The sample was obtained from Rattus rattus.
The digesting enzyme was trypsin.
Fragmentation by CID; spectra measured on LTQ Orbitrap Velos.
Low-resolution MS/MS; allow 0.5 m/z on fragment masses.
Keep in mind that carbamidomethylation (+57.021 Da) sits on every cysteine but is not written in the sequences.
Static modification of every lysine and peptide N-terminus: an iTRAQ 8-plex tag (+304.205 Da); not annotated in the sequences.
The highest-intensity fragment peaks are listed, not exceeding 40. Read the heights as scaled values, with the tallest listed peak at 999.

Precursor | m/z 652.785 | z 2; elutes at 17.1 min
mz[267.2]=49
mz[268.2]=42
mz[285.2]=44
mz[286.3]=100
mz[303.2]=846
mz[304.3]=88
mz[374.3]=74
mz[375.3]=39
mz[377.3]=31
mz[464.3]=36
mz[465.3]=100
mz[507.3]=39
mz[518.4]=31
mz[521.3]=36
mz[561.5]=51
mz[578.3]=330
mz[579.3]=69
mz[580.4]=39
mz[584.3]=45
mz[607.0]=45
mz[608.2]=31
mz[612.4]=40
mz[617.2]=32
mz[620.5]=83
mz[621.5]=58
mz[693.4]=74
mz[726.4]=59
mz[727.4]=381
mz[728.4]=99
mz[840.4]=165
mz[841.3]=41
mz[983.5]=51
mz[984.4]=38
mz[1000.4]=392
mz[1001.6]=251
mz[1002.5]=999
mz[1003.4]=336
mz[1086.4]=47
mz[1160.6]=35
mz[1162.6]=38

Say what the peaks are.
303.2 is y2 | 578.3 is y4 | 693.4 is y5 | 840.4 is y6 | 465.3 is b1 | 612.4 is b2 | 727.4 is b3 | 1002.5 is b5 | 285.2 is y2-H2O | 286.3 is y2-NH3 | 584.3 is a2 | 579.3 is y4 isotope | 728.4 is b3 isotope | 841.3 is y6 isotope | 1003.4 is b5 isotope

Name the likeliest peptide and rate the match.
CFDCDQR
Estimated probability: 98%

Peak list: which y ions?
y2, y4, y5 and y6.

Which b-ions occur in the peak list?
b1, b2, b3 and b5.

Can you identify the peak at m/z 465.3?
m/z 465.3 = b1; the first residue (C), charge 1+.